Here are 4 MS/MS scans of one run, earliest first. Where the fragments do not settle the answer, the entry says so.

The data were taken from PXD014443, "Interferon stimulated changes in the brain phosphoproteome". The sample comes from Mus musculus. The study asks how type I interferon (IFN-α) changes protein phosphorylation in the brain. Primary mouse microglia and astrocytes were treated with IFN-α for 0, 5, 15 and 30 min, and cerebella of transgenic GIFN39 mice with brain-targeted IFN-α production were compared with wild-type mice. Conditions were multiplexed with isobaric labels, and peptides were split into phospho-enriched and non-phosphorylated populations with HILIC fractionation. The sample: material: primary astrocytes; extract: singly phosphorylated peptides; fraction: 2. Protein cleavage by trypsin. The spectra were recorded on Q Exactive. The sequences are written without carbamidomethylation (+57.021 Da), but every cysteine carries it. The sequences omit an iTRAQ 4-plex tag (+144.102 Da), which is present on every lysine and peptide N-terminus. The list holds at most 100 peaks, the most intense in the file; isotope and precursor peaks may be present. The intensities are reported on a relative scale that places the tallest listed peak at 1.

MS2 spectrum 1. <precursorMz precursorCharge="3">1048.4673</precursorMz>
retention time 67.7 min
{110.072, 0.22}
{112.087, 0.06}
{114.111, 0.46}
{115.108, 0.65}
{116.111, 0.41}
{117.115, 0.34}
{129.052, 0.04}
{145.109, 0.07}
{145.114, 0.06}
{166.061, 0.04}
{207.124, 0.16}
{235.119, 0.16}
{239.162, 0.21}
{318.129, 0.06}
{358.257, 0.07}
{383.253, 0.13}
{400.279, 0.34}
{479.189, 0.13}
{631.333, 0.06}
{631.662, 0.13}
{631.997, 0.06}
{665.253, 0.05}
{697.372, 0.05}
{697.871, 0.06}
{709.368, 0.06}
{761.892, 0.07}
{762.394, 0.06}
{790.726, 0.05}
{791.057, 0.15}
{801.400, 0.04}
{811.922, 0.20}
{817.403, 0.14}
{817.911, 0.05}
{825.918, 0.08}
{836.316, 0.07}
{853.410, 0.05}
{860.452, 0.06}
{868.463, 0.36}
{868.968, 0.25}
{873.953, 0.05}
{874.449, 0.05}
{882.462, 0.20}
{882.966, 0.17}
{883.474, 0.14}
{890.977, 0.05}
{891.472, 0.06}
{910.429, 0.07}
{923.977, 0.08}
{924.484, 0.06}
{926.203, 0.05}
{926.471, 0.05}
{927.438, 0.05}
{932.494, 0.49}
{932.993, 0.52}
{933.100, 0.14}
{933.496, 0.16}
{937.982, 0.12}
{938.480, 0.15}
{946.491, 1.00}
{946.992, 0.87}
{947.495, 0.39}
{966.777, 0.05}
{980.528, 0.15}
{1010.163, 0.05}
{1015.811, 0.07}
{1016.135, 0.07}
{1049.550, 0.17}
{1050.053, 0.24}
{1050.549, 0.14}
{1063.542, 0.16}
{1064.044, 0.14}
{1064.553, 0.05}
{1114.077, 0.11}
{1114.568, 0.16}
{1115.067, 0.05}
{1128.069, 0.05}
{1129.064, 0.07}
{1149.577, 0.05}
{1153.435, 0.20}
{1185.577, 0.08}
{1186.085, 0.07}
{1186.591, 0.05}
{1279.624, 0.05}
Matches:
#1 VRPPQEEQEREQLQPHEN(deam)GEGNS(ph)ET with an M+1 precursor (confidence 80%)
#2 VRPPQEEQEREQLQPHENGEGN(deam)S(ph)ET with an M+1 precursor (confidence 10%)
Protein: Integrin alpha-V (Itgav, P43406)
Measured neutral mass: 3142.380 Da (M+1 peak)
Fragment matches (first sequence): b14 2+ at 946.491, b14 2+ isotope at 946.992, reporter at 115.108, reporter at 114.111, reporter at 116.111, b14 2+ 2nd isotope at 947.495, b2 at 400.279, reporter at 117.115, H immonium at 110.072, y11-H3PO4 at 1153.435, b13 2+ at 882.462, b13 2+ isotope at 882.966, int. PH-CO at 207.124, int. PH at 235.119, b16 2+ at 1063.542, b14-NH3 2+ isotope at 938.480, b7 at 980.528, b16 2+ isotope at 1064.044, b12-NH3 2+ at 817.403, b13 2+ 2nd isotope at 883.474, b2-NH3 at 383.253, int. PHEN(deam) at 479.189, b14-NH3 2+ at 937.982, b18 2+ at 1185.577, b12 2+ at 825.918, b18 2+ isotope at 1186.085, b11 2+ at 761.892, intact tag at 145.109, b11 2+ isotope at 762.394, y3-H3PO4 at 318.129, R-NH3 immonium at 112.087, b10 2+ isotope at 697.871, b18 2+ 2nd isotope at 1186.591, b16 2+ 2nd isotope at 1064.553, b10 2+ at 697.372, b13-NH3 2+ at 873.953, b13-NH3 2+ isotope at 874.449, int. PHEN(deam)GE at 665.253, b12-NH3 2+ isotope at 817.911, b17 2+ at 1128.069

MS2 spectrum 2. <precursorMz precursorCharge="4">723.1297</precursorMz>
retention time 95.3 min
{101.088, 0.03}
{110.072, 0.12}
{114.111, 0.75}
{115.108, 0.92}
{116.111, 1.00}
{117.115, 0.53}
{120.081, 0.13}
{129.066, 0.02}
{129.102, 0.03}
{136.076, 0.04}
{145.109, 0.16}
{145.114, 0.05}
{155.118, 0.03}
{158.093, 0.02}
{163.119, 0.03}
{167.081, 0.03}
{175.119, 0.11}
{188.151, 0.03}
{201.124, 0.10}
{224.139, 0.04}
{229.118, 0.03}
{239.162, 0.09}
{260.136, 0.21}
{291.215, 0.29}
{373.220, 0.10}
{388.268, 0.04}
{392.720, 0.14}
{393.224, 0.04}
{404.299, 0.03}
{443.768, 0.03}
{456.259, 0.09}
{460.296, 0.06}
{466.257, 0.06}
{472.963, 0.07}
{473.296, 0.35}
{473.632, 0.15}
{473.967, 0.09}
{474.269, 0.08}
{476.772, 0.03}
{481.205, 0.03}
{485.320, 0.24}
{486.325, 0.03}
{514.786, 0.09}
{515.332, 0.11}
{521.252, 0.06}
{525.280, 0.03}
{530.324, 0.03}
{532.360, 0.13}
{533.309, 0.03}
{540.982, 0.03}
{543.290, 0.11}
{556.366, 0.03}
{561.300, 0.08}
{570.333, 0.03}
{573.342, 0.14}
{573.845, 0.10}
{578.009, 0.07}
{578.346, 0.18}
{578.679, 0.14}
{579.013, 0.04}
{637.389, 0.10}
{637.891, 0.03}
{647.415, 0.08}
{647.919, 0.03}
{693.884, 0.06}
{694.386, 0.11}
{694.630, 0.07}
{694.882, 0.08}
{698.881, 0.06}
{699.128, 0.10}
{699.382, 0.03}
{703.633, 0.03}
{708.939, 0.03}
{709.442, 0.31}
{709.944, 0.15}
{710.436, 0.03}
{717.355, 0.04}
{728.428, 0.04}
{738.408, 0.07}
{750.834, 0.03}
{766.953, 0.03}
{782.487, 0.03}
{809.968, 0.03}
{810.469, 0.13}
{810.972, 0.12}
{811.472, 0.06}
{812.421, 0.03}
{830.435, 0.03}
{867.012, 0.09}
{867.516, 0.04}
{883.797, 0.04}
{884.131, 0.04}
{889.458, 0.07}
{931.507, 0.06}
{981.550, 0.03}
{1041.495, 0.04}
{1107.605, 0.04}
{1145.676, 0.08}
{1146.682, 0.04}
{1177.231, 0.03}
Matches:
#1 N(deam)LT(ph)SSSLNDISDKPEKDQLK (confidence 90%)
Formula: C109[13C]12H206N29[15N]4O45P
Mass error: +1.0 ppm
Protein: Electrogenic sodium bicarbonate cotransporter 1 (Slc4a4, O88343)
Measured neutral mass: 2888.490 Da
Fragment matches: reporter at 116.111, reporter at 115.108, reporter at 114.111, reporter at 117.115, y8 3+ at 473.296, y8 2+ at 709.442, y1 at 291.215, b1 at 260.136, y11 3+ at 578.346, intact tag at 145.109, y8 3+ isotope at 473.632, y8 2+ isotope at 709.944, y7 2+ at 573.342, y11 3+ isotope at 578.679, y3 at 532.360, y10 2+ at 810.469, y10 2+ isotope at 810.972, y3-NH3 at 515.332, b4-H3PO4 at 543.290, y7 2+ isotope at 573.845, b2 at 373.220, y11 2+ at 867.012, y8 3+ 2nd isotope at 473.967, b3-H3PO4 at 456.259, y7 at 1145.676, y10 2+ 2nd isotope at 811.472, y5 2+ at 460.296, b6-H3PO4 at 717.355, y7 isotope at 1146.682, y11 2+ isotope at 867.516, y11 3+ 2nd isotope at 579.013, y2 at 404.299, y9 2+ at 766.953, y13 2+ at 981.550, b7-H3PO4 at 830.435

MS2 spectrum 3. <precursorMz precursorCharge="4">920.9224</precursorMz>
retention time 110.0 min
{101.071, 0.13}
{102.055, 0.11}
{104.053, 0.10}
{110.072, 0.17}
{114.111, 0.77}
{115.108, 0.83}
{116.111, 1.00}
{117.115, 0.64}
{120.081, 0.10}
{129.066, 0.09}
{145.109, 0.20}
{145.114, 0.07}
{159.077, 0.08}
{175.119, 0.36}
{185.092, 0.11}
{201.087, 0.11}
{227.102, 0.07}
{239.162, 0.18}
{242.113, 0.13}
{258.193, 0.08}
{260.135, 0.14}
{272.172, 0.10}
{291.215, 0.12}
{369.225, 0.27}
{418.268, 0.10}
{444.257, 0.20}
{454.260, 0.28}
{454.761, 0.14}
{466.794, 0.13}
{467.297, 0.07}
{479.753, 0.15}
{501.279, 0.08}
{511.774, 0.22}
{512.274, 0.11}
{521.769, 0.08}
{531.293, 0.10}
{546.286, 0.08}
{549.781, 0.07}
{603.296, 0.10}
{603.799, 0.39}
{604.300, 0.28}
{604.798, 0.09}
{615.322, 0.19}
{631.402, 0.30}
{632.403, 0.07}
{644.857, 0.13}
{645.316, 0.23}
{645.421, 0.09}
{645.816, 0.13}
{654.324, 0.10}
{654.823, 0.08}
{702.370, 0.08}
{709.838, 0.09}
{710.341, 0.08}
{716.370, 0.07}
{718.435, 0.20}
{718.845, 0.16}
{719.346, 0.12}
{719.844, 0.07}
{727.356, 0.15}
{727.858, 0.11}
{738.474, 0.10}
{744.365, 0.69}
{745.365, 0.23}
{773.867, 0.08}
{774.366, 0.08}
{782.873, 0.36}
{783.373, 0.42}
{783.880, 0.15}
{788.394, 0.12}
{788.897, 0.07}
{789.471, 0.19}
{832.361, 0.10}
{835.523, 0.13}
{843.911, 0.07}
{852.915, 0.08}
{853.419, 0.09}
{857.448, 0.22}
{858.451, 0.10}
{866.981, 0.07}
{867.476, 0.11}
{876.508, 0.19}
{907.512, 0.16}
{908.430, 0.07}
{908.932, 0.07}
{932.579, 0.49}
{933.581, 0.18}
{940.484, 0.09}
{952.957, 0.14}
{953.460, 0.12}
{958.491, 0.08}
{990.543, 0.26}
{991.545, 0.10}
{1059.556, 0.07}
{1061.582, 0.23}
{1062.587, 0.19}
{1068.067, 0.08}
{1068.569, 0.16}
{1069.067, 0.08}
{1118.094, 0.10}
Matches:
#1 DIKFDDS(ph)DTEQIAEEGDDNLANSASPSKR with an M+1 precursor (confidence 65%)
#2 DIKFDDS(ph)DTEQ(deam)IAEEGDDNLANSASPSKR (confidence 30%)
A deamidated peptide is hard to tell from a heavier isotope of the unmodified one.
Protein: 1-phosphatidylinositol 3-phosphate 5-kinase (Pikfyve, Q9Z1T6)
Measured neutral mass: 3679.660 Da (M+1 peak)
Fragment matches (first sequence): reporter at 116.111, reporter at 115.108, reporter at 114.111, reporter at 117.115, b11-H3PO4 2+ isotope at 783.373, b8-H3PO4 2+ at 603.799, b11-H3PO4 2+ at 782.873, y1 at 175.119, y4 at 631.402, b5 2+ at 454.260, b8-H3PO4 2+ isotope at 604.300, y8 at 990.543, y9 at 1061.582, b6 2+ at 511.774, intact tag at 145.109, y5 at 718.435, y6 at 789.471, y9 isotope at 1062.587, y7 at 876.508, b10-H3PO4 2+ at 718.845, b5 at 907.512, b11-H3PO4 2+ 2nd isotope at 783.880, b1 at 260.135, y17 2+ at 952.957, b5 2+ isotope at 454.761, y11 2+ at 644.857, Q immonium at 101.071, b10-H3PO4 2+ isotope at 719.346, y17 2+ isotope at 953.460, y14 2+ at 788.394, b6 2+ isotope at 512.274, E immonium at 102.055, y8 isotope at 991.545, y9 2+ at 531.293, b9-H3PO4 2+ at 654.324, F immonium at 120.081, b3 at 645.421, b8-H3PO4 2+ 2nd isotope at 604.798, y15 2+ isotope at 853.419, y15 2+ at 852.915, y12 2+ at 702.370, b9-H3PO4 2+ isotope at 654.823, b7-H3PO4 2+ at 546.286, y14 2+ isotope at 788.897, y4 isotope at 632.403, y16-H2O 2+ at 908.430, b10-H3PO4 2+ 2nd isotope at 719.844, y16-H2O 2+ isotope at 908.932, y15-H2O 2+ at 843.911

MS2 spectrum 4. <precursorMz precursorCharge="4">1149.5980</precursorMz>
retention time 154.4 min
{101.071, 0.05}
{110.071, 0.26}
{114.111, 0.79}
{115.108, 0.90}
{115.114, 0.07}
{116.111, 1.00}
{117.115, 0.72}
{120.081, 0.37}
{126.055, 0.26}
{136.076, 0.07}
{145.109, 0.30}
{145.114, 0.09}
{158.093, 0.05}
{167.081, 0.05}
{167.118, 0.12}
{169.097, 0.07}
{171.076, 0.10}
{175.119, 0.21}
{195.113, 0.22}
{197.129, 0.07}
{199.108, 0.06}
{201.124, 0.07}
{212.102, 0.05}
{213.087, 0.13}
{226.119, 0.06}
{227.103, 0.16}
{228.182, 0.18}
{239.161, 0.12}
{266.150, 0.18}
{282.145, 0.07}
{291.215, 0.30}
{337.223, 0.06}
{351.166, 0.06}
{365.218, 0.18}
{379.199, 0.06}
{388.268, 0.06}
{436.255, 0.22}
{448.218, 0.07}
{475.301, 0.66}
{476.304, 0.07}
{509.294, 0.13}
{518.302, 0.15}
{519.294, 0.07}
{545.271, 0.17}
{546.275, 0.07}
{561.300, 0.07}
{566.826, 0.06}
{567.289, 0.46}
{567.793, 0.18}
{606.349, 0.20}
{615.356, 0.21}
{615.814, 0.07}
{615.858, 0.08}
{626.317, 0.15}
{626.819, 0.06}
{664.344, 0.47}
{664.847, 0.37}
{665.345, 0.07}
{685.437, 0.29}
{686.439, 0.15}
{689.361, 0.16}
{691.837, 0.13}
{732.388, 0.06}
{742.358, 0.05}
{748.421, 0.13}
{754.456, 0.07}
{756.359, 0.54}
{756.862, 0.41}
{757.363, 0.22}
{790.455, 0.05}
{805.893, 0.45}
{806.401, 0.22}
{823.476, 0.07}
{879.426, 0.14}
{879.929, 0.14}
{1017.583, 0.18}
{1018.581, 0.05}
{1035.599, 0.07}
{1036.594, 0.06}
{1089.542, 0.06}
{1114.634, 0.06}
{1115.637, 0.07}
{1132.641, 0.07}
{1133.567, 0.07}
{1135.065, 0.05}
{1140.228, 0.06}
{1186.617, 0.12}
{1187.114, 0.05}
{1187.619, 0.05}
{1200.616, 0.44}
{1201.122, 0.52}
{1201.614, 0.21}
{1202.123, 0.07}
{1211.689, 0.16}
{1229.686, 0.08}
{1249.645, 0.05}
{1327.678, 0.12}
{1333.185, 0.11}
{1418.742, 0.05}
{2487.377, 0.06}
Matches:
#1 RQAFTPSSTMMEVFLQEKPPAVATSTAAPPPPSS(ph)PLPSK with an M+2 precursor (confidence 90%)
#2 RQAFTPSSTMMEVFLQEKPPAVATSTAAPPPPS(ph)SPLPSK with an M+2 precursor (confidence 10%)
Too few site-determining ions to place the modification firmly.
Formula: C194[13C]9H327N49[15N]3O62PS2
Measured neutral mass: 4594.363 Da (M+2 peak)
Fragment matches (first sequence): reporter at 116.111, reporter at 115.108, reporter at 114.111, reporter at 117.115, y3 at 475.301, b12 2+ at 756.359, b18 2+ isotope at 1201.122, y11 2+ at 664.344, y9 2+ at 567.289, b13 2+ at 805.893, b18 2+ at 1200.616, b12 2+ isotope at 756.862, y11 2+ isotope at 664.847, F immonium at 120.081, y1 at 291.215, intact tag at 145.109, y5 at 685.437, b12 2+ 2nd isotope at 757.363, int. PPAVA at 436.255, int. PP at 195.113, b13 2+ isotope at 806.401, y11-H3PO4 2+ at 615.356, b18 2+ 2nd isotope at 1201.614, y9 2+ isotope at 567.793, int. PPA at 266.150, int. PPAV at 365.218, y5 isotope at 686.439, y9-H3PO4 2+ at 518.302, b10 2+ at 626.317, b14 2+ isotope at 879.929, b14 2+ at 879.426, b5 at 748.421, b11 2+ at 691.837, b31 3+ at 1186.617, int. PP-CO at 167.118, y11 at 1327.678, b21 2+ at 1333.185, y11-H3PO4 2+ isotope at 615.858, int. PA at 169.097, int. QAFT at 448.218, y10-H3PO4 at 1132.641, y9-H3PO4 at 1035.599, y3 isotope at 476.304, b18 2+ 3rd isotope at 1202.123, y11 2+ 2nd isotope at 665.345, int. PPS at 282.145, reporter at 115.114, y6-H3PO4 at 754.456, y9 at 1133.567, y10 2+ at 615.814, int. TP at 199.108, y10-H3PO4 2+ at 566.826, b10 2+ isotope at 626.819, y9-H3PO4 isotope at 1036.594, int. PPPS at 379.199, Q immonium at 101.071, y25 2+ at 1418.742